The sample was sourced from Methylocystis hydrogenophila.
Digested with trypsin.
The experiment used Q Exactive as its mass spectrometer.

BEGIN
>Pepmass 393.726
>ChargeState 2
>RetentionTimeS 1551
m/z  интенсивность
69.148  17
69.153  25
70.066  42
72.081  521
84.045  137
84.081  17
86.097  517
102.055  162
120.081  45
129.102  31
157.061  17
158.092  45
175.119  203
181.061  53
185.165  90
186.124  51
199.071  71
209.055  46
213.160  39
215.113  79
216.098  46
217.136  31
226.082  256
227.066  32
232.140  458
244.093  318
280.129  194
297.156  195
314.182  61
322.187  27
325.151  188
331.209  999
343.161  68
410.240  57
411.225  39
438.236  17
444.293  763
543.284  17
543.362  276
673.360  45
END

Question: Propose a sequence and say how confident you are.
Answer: ENVIVGR - confident

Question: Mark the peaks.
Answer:
175.119 → y1+
232.140 → y2+
331.209 → y3+
444.293 → y4+
543.362 → y5+
244.093 → b2+
343.161 → b3+
158.092 → y1-NH3+
215.113 → y2-NH3+
314.182 → y3-NH3+
226.082 → b2-H2O+
227.066 → b2-NH3+
325.151 → b3-H2O+
438.236 → b4-H2O+
102.055 → a1+
216.098 → a2+
185.165 → int. VI-CO
213.160 → int. VI
72.081 → V immonium
84.045 → E-H2O immonium
86.097 → L/I immonium

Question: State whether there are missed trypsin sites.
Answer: None present.

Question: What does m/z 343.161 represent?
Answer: m/z 343.161 represents b3+, namely the first 3 residues (ENV), charge 1+.

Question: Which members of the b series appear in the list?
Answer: b2 and b3.